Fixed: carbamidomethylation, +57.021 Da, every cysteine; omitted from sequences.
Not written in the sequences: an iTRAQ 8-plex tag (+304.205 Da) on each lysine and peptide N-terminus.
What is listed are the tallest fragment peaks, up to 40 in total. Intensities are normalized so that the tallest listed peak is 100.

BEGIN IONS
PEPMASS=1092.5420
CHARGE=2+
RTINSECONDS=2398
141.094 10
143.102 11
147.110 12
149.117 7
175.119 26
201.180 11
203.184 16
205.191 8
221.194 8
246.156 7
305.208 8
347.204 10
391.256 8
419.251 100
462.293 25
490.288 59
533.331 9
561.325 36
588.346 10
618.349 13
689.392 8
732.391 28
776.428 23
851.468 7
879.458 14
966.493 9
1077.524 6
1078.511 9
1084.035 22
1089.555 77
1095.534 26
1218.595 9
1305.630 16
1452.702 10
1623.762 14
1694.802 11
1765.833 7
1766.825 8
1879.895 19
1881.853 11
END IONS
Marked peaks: y1 +R = 175.119, y2 +A = 246.156, y3 +T = 347.204, y6 +GAI = 588.346, y7 +T = 689.392, y8 +S = 776.428, y11 +PSE = 1089.555, y12 +E = 1218.595, y13 +S = 1305.630, y14 +F = 1452.702, y16 +GN = 1623.762, y17 +A = 1694.802, y18 +A = 1765.833, b1 +N = 419.251, b2 +A = 490.288, b3 +A = 561.325, b4 +G = 618.349, b5 +N = 732.391, b6 +F = 879.458, b7 +S = 966.493, b8 +E = 1095.534, b8-H2O = 1077.524, b8-NH3 = 1078.511, a1 = 391.256, a2 = 462.293, a3 = 533.331, a6 = 851.468, precursor-NH3^2+ = 1084.035, y18 iso1 = 1766.825
Candidate: NAAGNFSEPSESTGAITAR
Confidence: 0.99
Modified residues: only the fixed ones | Intensity explained: 83% | Backbone bonds with an ion: 14 of 18 | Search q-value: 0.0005 | Order taken from the database: P9-E11, G14-I16

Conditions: This one is from Sus scrofa domesticus. The sample: run type: fraction series; strain: Duroc x Landrace x Large White crossbred; material: longissimus dorsi skeletal muscle; multiplexed diets: control (1.31% lysine), lysine deficiency (0.83% lysine), lysine rescue, pooled reference; fraction: 10. Digestion: trypsin. For these measurements the instrument was Orbitrap Fusion and fragmentation was done by HCD.